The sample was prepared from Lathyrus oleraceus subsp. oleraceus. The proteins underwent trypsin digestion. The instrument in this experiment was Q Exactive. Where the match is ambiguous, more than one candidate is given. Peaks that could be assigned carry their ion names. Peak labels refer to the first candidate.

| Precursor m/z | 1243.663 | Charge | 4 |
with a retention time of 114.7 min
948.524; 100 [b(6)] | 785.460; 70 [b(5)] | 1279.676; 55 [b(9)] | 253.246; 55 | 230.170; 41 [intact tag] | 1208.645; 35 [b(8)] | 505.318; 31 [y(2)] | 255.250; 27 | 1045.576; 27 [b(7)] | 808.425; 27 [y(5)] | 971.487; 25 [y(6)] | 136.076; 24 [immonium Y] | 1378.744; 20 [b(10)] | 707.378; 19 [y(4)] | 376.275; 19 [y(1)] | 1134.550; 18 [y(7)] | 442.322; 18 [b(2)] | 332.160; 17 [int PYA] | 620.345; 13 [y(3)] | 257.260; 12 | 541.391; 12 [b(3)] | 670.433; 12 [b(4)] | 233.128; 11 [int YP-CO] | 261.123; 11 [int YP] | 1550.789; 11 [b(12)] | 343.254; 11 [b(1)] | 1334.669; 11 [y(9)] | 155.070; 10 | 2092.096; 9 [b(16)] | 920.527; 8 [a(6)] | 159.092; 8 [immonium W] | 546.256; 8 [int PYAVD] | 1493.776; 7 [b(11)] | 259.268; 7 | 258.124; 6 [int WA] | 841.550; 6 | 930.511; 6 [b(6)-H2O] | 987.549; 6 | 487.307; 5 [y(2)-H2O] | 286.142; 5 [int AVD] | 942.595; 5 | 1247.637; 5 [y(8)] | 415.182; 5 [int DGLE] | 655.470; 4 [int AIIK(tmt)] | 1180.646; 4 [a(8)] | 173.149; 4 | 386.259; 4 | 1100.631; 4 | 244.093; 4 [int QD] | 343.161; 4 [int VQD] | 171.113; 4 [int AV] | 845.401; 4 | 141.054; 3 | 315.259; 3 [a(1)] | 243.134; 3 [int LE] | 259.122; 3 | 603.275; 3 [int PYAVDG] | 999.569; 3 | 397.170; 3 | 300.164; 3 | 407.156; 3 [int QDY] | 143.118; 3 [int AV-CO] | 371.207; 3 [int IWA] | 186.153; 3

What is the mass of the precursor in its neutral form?
4970.623 Da, found by subtracting 1.00728 from the m/z and multiplying the difference by 4.

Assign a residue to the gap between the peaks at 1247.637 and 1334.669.
The spacing of 87.032 matches serine (S), whose residue mass is 87.032.

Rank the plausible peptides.
(tmt)-LVVEDYPYAVDGLEIWAIIK(tmt)TWVQDYVSLYYTSDEK(tmt)
P(correct): 99%